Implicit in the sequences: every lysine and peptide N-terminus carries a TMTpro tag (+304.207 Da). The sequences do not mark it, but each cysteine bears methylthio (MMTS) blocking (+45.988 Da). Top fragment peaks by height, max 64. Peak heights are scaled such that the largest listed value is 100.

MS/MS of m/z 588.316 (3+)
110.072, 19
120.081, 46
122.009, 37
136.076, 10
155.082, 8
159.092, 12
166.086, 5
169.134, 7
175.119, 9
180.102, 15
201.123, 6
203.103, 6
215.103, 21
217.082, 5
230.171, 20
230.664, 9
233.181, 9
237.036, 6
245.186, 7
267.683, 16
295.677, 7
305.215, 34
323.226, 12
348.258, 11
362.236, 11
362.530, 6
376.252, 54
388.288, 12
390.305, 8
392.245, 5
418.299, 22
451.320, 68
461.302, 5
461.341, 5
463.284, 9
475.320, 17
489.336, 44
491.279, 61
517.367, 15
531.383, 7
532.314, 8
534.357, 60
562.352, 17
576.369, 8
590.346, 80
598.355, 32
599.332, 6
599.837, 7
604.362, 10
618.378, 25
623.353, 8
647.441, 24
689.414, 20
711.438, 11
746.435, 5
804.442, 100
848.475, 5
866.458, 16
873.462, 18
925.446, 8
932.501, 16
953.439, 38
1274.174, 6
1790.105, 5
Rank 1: GEVVDCVIM(ox)K
How sure: high, 99%
Monoisotopic mass: 1761.9324 Da; Share of listed intensity explained: 47%; Bond coverage: 9 of 9; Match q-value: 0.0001; Protein match: DAZ-associated protein 1 (DAZAP1, Q96EP5); Location: 34-43; Measured neutral mass: 1761.926 Da; Cleavage: one end was not made by the enzyme
Ions assigned:
110.072, 19 (none)
120.081, 46 (none)
122.009, 37 (none)
136.076, 10 (none)
155.082, 8 (none)
159.092, 12 (none)
166.086, 5 (none)
169.134, 7 (none)
175.119, 9 (none)
180.102, 15 (none)
201.123, 6 (none)
203.103, 6 (none)
215.103, 21 (none)
217.082, 5 (none)
230.171, 20 (none)
230.664, 9 (none)
233.181, 9 (none)
237.036, 6 (none)
245.186, 7 (none)
267.683, 16 (none)
295.677, 7 (none)
305.215, 34 (tag ion)
323.226, 12 (none)
348.258, 11 (none)
362.236, 11 (b(1))
362.530, 6 (none)
376.252, 54 (none)
388.288, 12 (none)
390.305, 8 (none)
392.245, 5 (none)
418.299, 22 (none)
451.320, 68 (y(1))
461.302, 5 (none)
461.341, 5 (none)
463.284, 9 (a(2))
475.320, 17 (none)
489.336, 44 (none)
491.279, 61 (b(2))
517.367, 15 (none)
531.383, 7 (none)
532.314, 8 (none)
534.357, 60 (y(2)-CH4SO)
562.352, 17 (a(3))
576.369, 8 (none)
590.346, 80 (b(3))
598.355, 32 (y(2))
599.332, 6 (none)
599.837, 7 (none)
604.362, 10 (none)
618.378, 25 (none)
623.353, 8 (none)
647.441, 24 (y(3)-CH4SO)
689.414, 20 (b(4))
711.438, 11 (y(3))
746.435, 5 (none)
804.442, 100 (b(5))
848.475, 5 (none)
866.458, 16 (none)
873.462, 18 (none)
925.446, 8 (a(6))
932.501, 16 (none)
953.439, 38 (b(6))
1274.174, 6 (none)
1790.105, 5 (none)

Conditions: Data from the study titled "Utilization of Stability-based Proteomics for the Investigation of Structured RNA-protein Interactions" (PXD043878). Sample species: Homo sapiens. Sample conditions: strain: LNCaP; material: nuclear lysate. Digestion was done with trypsin. The fragmentation method was HCD, and the measurements were made on Orbitrap Exploris 480.